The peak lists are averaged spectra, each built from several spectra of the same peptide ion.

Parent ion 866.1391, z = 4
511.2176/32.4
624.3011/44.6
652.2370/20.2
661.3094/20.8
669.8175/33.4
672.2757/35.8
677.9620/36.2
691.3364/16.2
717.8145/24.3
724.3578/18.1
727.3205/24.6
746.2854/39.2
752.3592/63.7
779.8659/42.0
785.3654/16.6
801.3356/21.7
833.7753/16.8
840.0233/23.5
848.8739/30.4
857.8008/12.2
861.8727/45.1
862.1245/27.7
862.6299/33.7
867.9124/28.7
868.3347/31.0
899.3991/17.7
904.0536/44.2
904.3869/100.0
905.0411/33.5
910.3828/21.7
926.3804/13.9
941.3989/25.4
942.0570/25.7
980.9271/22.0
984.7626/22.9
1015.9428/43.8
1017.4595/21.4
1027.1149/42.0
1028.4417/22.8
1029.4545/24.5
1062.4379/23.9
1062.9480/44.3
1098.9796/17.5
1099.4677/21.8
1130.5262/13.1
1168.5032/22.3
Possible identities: {"ASSHQLQPPPSHASMSSDGGAFANAENLEHC(cam)AR": 0.90}
Modified residues: carbamidomethylation on C31
Theoretical neutral mass: 3460.5273 Da
Cleavages seen: 12 of 32
Order taken from the database: A1-H4, P8-S11, H12-A13, S14-A21, F22-N24, E29-R33
Matched peaks:
b5+: 511.2176
b6+: 624.3011
b13-NH3++: 661.3094
b13++: 669.8175
y5+: 672.2757
a7+: 724.3578
b7+: 752.3592
y6+: 785.3654
p-NH3++++: 861.8727
p-NH3++++ isotope: 862.1245
y7+: 899.3991
y26+++: 904.0536
y26+++ isotope: 904.3869
b21++: 1015.9428
y29+++: 1027.1149
y8+: 1028.4417
y8+ isotope: 1029.4545
y20++: 1062.4379
y20++ isotope: 1062.9480
y9+: 1099.4677
b11+: 1130.5262

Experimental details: The sample was sourced from Zea mays. The experiment used CID for fragmentation.